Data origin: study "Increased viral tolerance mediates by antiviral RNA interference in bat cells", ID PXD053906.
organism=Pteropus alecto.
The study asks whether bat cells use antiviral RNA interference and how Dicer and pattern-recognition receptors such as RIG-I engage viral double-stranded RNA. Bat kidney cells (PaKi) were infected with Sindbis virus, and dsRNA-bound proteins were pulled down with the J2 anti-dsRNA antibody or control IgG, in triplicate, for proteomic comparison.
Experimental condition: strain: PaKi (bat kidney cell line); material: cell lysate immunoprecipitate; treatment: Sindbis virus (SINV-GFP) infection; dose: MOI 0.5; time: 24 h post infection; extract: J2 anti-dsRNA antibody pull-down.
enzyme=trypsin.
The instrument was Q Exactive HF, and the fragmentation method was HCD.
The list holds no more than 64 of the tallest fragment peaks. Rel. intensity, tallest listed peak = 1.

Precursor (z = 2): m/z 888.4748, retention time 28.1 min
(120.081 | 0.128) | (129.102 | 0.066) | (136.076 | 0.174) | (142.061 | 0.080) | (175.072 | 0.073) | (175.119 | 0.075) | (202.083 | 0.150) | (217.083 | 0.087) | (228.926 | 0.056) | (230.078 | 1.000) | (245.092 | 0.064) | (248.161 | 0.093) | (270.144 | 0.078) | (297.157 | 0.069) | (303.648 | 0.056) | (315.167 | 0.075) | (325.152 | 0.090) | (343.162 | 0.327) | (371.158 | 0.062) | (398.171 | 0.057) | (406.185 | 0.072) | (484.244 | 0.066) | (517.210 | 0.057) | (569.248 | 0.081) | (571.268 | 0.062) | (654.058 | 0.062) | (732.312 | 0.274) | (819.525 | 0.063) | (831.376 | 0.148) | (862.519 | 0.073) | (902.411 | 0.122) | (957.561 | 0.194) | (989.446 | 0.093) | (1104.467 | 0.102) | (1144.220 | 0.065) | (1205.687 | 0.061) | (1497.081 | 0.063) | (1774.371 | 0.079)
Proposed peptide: [Carbamidomethyl]-DGIIDFTPGSELLITK
Match confidence: 35%
Could also be: none found
Measured neutral mass: 1774.935 Da
Fragment annotation:
ion	m/z
b2+	230.078
b3+	343.162
y9+	957.561
a2+	202.083
imm. F	120.081
y2+	248.161
b3-H2O+	325.152
int(SE)	217.083
a3+	315.167
int(PGSEL)	484.244
y1-H2O+	129.102
b5+	571.268
int(PGSE)	371.158
y11+	1205.687